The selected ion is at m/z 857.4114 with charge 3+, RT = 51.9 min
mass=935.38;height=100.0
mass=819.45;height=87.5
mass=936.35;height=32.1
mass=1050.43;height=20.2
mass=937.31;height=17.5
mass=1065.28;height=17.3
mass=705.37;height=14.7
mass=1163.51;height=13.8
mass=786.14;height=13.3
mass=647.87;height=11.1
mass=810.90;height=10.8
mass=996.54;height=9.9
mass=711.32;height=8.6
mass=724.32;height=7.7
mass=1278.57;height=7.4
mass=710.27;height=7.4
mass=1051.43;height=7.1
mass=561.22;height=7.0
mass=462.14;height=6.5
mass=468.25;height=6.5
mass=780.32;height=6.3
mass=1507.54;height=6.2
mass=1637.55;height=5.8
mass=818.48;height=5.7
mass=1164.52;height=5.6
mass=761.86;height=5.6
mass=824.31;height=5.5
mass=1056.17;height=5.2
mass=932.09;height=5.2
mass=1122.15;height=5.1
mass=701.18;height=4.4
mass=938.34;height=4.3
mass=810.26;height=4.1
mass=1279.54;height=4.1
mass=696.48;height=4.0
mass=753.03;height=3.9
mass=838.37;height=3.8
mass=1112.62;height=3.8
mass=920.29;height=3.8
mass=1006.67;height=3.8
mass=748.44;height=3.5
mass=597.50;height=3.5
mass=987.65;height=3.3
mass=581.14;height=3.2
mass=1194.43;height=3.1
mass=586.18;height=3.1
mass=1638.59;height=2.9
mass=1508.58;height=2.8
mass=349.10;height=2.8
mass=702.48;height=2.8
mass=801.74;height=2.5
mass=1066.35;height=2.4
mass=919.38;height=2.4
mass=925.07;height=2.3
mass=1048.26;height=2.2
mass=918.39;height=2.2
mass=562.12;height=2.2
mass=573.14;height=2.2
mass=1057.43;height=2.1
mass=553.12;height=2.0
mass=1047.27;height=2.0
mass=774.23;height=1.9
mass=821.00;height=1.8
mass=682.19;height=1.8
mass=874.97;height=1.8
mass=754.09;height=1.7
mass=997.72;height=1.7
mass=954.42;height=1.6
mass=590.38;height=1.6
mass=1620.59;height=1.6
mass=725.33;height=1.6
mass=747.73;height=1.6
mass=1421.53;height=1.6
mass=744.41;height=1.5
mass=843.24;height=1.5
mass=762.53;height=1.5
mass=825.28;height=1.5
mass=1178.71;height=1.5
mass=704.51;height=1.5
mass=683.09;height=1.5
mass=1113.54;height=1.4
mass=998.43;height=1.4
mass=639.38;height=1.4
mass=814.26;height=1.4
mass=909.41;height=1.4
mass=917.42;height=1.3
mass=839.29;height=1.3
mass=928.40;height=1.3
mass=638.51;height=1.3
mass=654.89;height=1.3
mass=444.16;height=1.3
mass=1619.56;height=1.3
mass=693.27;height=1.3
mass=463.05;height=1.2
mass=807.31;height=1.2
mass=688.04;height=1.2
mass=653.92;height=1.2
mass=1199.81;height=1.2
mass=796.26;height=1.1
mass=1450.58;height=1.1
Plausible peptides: {"GEGDLHTPMLKLSYSTSQEFSSR": "less likely", "CDACPVGFTGPM(+15.99)VQGVGINFAKTNK": "less likely"}
More than one sequence is compatible with the scan.
Fragment ions for the first candidate: y(3) at 349.10, y(12)^2+ at 696.48, b(7) at 710.27, b(9)-H2O at 920.29, y(18)^2+ at 1050.43, y(11) at 1278.57, y(11) 13C at 1279.54

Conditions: Digestion enzyme: trypsin. The peptide ions were fragmented by CID. Low-resolution MS/MS; allow 0.5 m/z on fragment masses.